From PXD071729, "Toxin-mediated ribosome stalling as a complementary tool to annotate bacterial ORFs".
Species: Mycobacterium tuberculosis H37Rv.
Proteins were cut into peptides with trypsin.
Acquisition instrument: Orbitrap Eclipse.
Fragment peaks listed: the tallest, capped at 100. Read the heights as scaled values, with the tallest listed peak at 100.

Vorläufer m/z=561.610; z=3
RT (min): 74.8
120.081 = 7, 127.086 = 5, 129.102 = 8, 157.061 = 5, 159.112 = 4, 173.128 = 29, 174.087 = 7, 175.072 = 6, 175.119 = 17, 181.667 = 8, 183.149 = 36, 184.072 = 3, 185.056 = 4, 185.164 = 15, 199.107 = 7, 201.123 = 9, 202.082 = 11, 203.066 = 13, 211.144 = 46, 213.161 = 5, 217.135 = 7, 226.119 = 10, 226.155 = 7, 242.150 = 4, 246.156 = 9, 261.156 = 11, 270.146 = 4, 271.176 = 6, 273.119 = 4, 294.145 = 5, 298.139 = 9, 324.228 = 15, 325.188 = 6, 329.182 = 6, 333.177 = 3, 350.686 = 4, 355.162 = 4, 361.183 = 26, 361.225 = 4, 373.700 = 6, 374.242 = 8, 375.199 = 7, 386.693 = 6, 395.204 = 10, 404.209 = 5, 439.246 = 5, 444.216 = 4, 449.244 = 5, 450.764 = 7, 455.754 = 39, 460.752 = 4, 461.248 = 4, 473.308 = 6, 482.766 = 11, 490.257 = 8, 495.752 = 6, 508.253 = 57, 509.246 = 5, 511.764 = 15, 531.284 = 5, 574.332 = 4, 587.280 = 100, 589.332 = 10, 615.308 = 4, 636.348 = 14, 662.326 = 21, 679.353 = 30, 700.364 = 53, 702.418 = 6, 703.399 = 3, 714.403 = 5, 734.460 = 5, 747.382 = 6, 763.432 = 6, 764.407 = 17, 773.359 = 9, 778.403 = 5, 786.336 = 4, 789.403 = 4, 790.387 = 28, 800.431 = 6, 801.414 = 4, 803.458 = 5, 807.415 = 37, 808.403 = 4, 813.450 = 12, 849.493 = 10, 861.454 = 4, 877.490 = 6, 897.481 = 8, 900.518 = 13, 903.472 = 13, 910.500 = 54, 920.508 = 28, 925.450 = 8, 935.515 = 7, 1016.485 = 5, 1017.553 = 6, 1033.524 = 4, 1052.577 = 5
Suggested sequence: MLWHAM[Oxidation]PPELNTAR [high, 85%]
PTMs: oxidation on M6 | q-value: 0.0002 | From protein: PPE family immunomodulator PPE68 (PPE68, P9WHW9) | Residues: 1-14 | Precursor neutral mass: 1681.808 Da | Order not shown by the fragments: M1-M6, P8-E9, N11-T12
Annotation:
  175.119 y1
  246.156 y2
  461.248 y4
  574.332 y5
  800.431 y7
  897.481 y8
  449.244 y8 2+
  786.336 b6
  444.216 y4-NH3
  217.135 a2
Further peaks fit a co-eluting peptide: IVPIIPDEAR (2+, m/z 561.83): b2 213.161, y3 375.199, y5 587.280, y6 700.364, y7 813.450, y8 910.500